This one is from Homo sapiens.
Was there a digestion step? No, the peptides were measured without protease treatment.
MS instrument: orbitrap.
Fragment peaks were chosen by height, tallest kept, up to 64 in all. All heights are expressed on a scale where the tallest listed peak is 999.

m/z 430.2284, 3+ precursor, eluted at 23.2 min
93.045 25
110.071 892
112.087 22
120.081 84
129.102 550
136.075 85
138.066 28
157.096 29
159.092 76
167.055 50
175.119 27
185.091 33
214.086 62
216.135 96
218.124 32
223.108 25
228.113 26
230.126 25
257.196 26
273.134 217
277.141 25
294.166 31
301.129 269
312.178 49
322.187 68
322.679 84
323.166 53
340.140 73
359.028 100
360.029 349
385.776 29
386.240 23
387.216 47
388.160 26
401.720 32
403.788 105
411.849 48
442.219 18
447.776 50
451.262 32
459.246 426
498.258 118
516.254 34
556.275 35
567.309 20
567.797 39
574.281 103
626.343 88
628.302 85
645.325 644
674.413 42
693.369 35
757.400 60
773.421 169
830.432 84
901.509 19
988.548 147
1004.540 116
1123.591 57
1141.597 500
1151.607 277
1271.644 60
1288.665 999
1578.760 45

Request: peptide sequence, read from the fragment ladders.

Precursor m/z 430.2284, charge 3+, neutral mass 1287.663 Da.

y-ion series, C-terminus onward, starting at 19.018 (water plus a proton):
y2 322.187: +303.169 = possibly F + R
y3 459.246: +137.059 = H
y4 645.325: +186.079 = W
y5 773.421: +128.096 = K
y6 901.509: +128.088 = K
y7 988.548: +87.039 = S
y8 1151.607: +163.059 = Y
Going from the last y ion to the whole peptide (MH+): 137.06 = H

b fragments, read from the N-terminus, starting with one proton (1.007):
b2 301.129: +300.122 = possibly H + Y, or N + W
b3 388.160: +87.031 = S
b4 516.254: +128.094 = K
b6 830.432: +314.178 = possibly K + W
b8 1123.591: +293.159 = possibly H + R
Gap between the last b ion and the whole peptide (MH+, less water): 147.07 = F

The complement of y 322.187 lies 156.10 from b 1123.591: R

The peptide HYSKKWHRF is the match, with a theoretical mass of 1287.663 Da.

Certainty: confident, 99%
Interpreted peaks:
* 110.071 = imm(H)
* 112.087 = imm(R-NH3)
* 120.081 = imm(F)
* 136.075 = imm(Y)
* 159.092 = imm(W)
* 216.135 = int(SK)
* 230.126 = y3^2
* 257.196 = int(KK)
* 273.134 = a2
* 294.166 = int(HR)
* 301.129 = b2
* 322.187 = y2
* 322.679 = b5^2
* 323.166 = y4^2
* 387.216 = y5^2
* 388.160 = b3
* 442.219 = y3-NH3
* 451.262 = y6^2
* 459.246 = y3
* 516.254 = b4
* 567.309 = y8-H2O^2
* 567.797 = y8-NH3^2
* 626.343 = b5-H2O
* 628.302 = y4-NH3
* 645.325 = y4
* 773.421 = y5
* 830.432 = b6
* 901.509 = y6
* 988.548 = y7
* 1123.591 = b8
* 1151.607 = y8
* 1288.665 = prec